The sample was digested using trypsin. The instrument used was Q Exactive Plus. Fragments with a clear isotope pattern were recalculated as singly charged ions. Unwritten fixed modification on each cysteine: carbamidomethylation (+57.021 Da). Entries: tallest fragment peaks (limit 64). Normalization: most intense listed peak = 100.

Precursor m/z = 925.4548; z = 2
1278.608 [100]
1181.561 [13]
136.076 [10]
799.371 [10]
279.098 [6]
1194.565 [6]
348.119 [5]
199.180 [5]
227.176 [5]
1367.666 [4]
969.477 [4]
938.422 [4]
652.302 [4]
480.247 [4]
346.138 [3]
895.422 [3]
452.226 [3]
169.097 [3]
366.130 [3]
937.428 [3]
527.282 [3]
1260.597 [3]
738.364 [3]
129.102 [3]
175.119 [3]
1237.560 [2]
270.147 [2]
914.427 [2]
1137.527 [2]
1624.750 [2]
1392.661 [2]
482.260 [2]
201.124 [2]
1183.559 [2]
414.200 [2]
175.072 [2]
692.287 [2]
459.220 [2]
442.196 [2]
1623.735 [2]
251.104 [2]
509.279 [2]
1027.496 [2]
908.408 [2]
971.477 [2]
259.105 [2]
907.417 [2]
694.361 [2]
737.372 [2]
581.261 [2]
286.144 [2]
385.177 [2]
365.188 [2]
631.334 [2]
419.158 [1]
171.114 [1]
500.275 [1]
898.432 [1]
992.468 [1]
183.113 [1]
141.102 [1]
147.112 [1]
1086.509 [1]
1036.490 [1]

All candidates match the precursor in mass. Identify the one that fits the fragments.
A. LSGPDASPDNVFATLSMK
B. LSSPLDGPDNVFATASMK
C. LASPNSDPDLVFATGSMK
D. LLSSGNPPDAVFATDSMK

Choice D (LLSSGNPPDAVFATDSMK). b and y ions that find a matching peak: 3 for A, 4 for B, 3 for C and 12 for D.

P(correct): 99%
Peaks accounted for:
129.102,y1-H2O
147.112,y1
171.114,internal AV
175.072,internal SS
183.113,internal LS-H2O
199.180,a2
201.124,internal LS
227.176,b2
259.105,internal SGN
286.144,internal DAV
346.138,internal SSGN
365.188,y3
480.247,internal PPDAV
581.261,y5
652.302,y6
799.371,y7
898.432,y8
969.477,y9
1181.561,y11
1260.597,y12-H2O
1278.608,y12
1392.661,y13
1623.735,y16
1624.750,y16 M+1